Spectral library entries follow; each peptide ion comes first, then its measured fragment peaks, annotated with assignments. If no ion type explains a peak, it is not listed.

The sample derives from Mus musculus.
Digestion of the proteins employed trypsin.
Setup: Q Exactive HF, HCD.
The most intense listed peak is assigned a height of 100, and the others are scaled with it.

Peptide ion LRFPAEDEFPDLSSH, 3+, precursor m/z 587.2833
102.055	16	imm E
110.072	10	imm H
120.081	100	imm F
156.077	18	y1
213.087	9	internal-PD
243.109	11	y2
245.077	7	internal-ED
328.156	36	y6 2+
330.140	10	y3
443.226	11	y4
558.254	10	y5
585.355	7	b5
655.306	49	y6
714.399	12	b6
829.423	24	b7
930.474	8	a8
958.463	46	b8
1105.523	7	b9
Confidence: 0.99

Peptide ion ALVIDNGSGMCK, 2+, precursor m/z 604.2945
104.053	19	imm M
129.102	51	y1-H2O
130.087	26	y1-NH3
147.113	46	y1
157.134	75	a2
185.129	100	b2
284.196	34	b3
438.184	13	y4
696.277	24	y7
811.307	74	y8
924.392	81	y9
1023.461	48	y10
Confidence: 0.99

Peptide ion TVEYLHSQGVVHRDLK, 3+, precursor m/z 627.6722
101.071	10	imm Q
110.071	13	imm H
129.102	18	y1-H2O
130.086	8	y1-NH3
147.113	18	y1
173.129	100	a2
201.123	27	b2
260.197	13	y2
330.166	7	b3
629.345	6	y11-H2O 2+
638.350	22	y11 2+
668.381	8	y5
694.892	13	y12 2+
767.450	9	y6
776.427	19	y13 2+
811.411	7	b14 2+
831.943	19	y14-H2O 2+
840.945	56	y14 2+
923.544	6	y8
1138.635	11	y10
Confidence: 0.99

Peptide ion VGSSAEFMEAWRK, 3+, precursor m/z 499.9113
104.053	19	imm M
120.081	42	imm F
129.102	100	a2
130.087	68	y1-NH3
147.113	85	y1
157.097	34	b2
475.732	17	y7-NH3 2+
489.296	15	y3
560.331	29	y4
584.286	16	y9 2+
627.801	16	y10 2+
689.375	44	y5
699.829	40	y12 2+
820.414	56	y6
967.483	56	y7
1096.519	28	y8
Confidence: 0.99